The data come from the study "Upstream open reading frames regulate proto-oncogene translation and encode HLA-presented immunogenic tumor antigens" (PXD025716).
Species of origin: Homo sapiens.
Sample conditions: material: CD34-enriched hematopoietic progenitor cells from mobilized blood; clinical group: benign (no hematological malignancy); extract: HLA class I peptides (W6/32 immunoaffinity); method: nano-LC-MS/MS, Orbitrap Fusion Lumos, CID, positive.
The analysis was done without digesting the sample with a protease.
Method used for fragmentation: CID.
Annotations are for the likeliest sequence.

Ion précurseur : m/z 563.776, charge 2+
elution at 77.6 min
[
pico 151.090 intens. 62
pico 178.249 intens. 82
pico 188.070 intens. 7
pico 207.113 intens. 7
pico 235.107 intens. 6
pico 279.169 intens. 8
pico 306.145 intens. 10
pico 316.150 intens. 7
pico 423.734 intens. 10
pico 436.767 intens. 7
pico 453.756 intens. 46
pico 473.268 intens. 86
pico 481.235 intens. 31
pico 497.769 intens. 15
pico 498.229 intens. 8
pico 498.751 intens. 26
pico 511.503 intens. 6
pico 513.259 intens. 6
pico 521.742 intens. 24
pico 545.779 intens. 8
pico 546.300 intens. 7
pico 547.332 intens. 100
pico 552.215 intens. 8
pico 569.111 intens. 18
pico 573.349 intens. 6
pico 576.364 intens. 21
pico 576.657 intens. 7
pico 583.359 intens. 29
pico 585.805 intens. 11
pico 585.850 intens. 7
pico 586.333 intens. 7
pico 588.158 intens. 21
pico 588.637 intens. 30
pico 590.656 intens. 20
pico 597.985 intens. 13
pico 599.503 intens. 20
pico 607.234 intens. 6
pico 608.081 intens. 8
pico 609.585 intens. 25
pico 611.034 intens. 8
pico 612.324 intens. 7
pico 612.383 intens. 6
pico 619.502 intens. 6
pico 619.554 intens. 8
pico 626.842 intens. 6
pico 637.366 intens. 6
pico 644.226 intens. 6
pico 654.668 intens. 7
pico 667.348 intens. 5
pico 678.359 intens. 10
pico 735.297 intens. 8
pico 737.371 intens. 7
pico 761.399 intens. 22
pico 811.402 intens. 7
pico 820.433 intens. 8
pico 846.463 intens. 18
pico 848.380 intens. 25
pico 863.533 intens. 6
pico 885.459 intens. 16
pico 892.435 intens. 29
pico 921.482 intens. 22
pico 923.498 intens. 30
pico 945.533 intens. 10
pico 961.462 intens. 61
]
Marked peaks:
ion	m/z
y2	279.169
y6	667.348
y8	811.402
b3	316.150
b6	607.234
b8	735.297
b9	848.380
b10	961.462
Candidate: SEVGSM(+15.99)GALLF - probable
Mods: oxidation on M6
Elemental formula: C49H79N11O17S
Cleavages seen: 6 of 10
From protein: Protein transport protein Sec61 subunit alpha isoform 1 (SEC61A1, P61619)
Protein's organism: Homo sapiens
Neutral mass: 1125.537 Da